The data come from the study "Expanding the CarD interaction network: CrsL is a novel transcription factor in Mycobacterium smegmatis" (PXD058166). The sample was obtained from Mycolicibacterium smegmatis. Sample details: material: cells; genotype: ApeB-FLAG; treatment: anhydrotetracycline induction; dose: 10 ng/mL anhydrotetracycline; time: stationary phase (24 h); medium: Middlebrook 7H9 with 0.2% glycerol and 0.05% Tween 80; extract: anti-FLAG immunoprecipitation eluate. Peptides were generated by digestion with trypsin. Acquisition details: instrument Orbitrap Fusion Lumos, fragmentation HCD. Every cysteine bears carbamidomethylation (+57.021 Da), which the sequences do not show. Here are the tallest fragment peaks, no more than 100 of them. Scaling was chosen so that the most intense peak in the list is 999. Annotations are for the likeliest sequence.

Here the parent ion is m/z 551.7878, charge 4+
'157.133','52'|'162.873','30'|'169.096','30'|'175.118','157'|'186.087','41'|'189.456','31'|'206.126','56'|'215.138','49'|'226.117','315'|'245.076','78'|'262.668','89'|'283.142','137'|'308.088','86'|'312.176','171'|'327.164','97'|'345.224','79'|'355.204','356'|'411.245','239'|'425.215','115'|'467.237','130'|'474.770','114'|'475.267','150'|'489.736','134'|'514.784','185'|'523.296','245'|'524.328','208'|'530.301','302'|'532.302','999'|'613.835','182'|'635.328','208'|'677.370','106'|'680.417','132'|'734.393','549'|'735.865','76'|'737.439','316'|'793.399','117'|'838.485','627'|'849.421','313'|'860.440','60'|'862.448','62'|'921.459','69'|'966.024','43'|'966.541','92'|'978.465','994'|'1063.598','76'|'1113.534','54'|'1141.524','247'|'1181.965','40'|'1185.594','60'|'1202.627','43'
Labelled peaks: 169.10 = PA internal; 175.12 = y1; 206.13 = y3++; 226.12 = PQ internal; 245.08 = DE internal; 262.67 = y4++; 283.14 = a2; 312.18 = y2; 327.16 = PQT internal; 355.20 = y10+++; 411.25 = y3; 425.22 = b7++; 467.24 = b3; 474.77 = y9-H2O++; 475.27 = y9-NH3++; 489.74 = b8++; 523.30 = y10-H2O++; 524.33 = y4; 532.30 = y10++; 613.84 = y11++; 635.33 = b5; 680.42 = y6; 734.39 = b6; 735.87 = y13++; 737.44 = y7; 838.49 = y8; 849.42 = b7; 860.44 = y16-H2O++; 966.54 = y9; 978.47 = b8; 1063.60 = y10; 1113.53 = a9; 1141.52 = b9
Peptide: YFRPAVDEYPQTGGVLVHR
ID confidence: 0.99
Chemical formula: C101H150N28O28
Theoretical neutral mass: 2203.1174 Da
Precursor mass error: +2.1 ppm
Explained intensity: 85%
Cleavages seen: 14 of 18
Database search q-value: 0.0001
Organism: Mycolicibacterium smegmatis
Measured neutral mass: 2203.122 Da
Residues the ladder does not order: Y1-R3, P4-A5, G14-V15
Likely interfering peptide: IAMHPGSVQGFGQLGR/3 at m/z 552.29, with 345.22 = y3; 530.30 = y5; 677.37 = y6; 793.40 = b8; 862.45 = y8; 921.46 = b9; 1202.63 = y12